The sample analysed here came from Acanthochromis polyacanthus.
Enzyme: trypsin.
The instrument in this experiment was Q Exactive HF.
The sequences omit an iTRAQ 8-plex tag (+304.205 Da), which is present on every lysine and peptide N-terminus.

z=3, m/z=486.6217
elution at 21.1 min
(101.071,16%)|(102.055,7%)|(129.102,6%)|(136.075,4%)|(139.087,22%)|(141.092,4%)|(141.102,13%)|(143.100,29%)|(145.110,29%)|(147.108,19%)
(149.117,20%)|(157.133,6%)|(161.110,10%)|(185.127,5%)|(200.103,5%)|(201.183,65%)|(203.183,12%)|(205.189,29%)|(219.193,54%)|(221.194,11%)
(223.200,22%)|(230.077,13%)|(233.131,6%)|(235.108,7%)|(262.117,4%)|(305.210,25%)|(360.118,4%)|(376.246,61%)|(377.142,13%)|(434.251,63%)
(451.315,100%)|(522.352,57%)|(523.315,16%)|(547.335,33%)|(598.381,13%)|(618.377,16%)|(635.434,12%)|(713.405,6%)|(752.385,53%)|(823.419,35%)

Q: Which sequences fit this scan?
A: AFNDALAK (confidence 99%)

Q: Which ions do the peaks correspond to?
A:
mz,ion
451.315,y1+
376.246,b1+
522.352,y2+
752.385,b4+
823.419,b5+
305.210,cleaved tag
523.315,b2+
377.142,internal FND
635.434,y3+

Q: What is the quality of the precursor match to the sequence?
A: The m/z should be 486.6239 in theory, so the error is -4.6 ppm.

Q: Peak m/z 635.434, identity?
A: mz=635.434; ion=y3+; description=the last 3 residues (LAK), charge 1+

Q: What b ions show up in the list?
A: b1, b2, b4 and b5.